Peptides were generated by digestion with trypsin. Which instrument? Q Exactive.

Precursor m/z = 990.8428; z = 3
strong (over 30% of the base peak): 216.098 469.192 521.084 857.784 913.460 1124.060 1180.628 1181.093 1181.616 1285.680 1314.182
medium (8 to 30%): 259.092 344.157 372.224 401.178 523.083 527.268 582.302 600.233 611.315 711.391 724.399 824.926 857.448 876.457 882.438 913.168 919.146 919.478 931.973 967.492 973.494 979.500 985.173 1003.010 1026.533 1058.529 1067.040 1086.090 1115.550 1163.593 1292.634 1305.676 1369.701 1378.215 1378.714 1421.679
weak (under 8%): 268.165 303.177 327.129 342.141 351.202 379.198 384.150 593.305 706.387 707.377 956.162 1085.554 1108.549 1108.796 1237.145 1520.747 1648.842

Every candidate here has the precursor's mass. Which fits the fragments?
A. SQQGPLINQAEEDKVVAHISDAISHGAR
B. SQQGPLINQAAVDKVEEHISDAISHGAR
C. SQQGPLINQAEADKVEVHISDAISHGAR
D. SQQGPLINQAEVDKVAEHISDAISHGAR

B, peptide SQQGPLINQAAVDKVEEHISDAISHGAR.

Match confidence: 99%
Peaks accounted for: b2 at 216.098, int(EE) at 259.092, int(GPL) at 268.165, y3 at 303.177, b3-NH3 at 327.129, b3 at 344.157, b4-NH3 at 384.150, b4 at 401.178, y5 at 527.268, y11++ at 582.302, b6-H2O at 593.305, b6 at 611.315, b7-H2O at 706.387, b7-NH3 at 707.377, y7 at 711.391, b7 at 724.399, y15++ at 824.926, y25+++ at 876.457, y16++ at 882.438, y26+++ at 919.146, y26+++ isotope at 919.478, y17++ at 931.973, y18++ at 967.492, p-NH3+++ at 985.173, y19++ at 1003.010, y10 at 1026.533, y20-NH3++ at 1058.529, y20++ at 1067.040, y21-NH3++ at 1115.550, y21++ at 1124.060, y11 at 1163.593, y23++ at 1237.145, y24++ at 1285.680, y12 at 1292.634, y25++ at 1314.182, y26-NH3++ at 1369.701, y26++ at 1378.215, y26++ isotope at 1378.714, y13 at 1421.679, y14 at 1520.747, y15 at 1648.842